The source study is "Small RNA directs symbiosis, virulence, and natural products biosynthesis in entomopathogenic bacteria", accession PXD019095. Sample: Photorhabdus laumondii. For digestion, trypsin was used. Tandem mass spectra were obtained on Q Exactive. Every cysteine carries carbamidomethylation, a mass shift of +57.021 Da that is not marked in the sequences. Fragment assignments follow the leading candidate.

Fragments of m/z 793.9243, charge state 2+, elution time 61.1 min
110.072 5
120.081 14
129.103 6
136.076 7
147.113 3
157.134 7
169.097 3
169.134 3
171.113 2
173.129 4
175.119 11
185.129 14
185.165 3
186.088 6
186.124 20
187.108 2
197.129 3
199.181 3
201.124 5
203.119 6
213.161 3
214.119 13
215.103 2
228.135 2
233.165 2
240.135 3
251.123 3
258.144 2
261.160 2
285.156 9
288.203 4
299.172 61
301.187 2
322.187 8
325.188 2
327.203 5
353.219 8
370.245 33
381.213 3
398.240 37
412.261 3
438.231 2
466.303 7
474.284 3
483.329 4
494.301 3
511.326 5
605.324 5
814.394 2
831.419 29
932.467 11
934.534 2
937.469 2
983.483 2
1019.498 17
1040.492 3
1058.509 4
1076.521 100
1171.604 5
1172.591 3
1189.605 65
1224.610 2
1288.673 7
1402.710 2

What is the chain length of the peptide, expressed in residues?
14 residues.

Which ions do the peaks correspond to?
157.134	a2
171.113	IG internal
175.119	y1
185.129	b2
185.165	VI-CO internal
186.088	AN internal
186.124	NV-CO internal
213.161	VI internal
214.119	NV internal
240.135	IGS-H2O internal
258.144	IGS internal
285.156	ANV internal
288.203	y2
299.172	b3
327.203	NVI internal
370.245	a4
381.213	b4-NH3
398.240	b4
474.284	y3
483.329	a5
494.301	b5-NH3
511.326	b5
605.324	y4
814.394	y6-NH3
831.419	y6
932.467	y7
1019.498	y8
1058.509	y9-H2O
1076.521	y9
1171.604	y10-H2O
1172.591	y10-H2O M+1
1189.605	y10
1288.673	y11
1402.710	y12

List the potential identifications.
LANVIGSTPEMWLR
Chance of being right: 99%

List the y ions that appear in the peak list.
y1, y2, y3, y4, y6, y7, y8, y9, y10, y11 and y12.

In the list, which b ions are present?
b2, b3, b4 and b5.

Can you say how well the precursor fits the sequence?
Compared with the calculated m/z (793.9216), the error amounts to +3.4 ppm.

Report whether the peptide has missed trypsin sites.
Missed cleavages: none.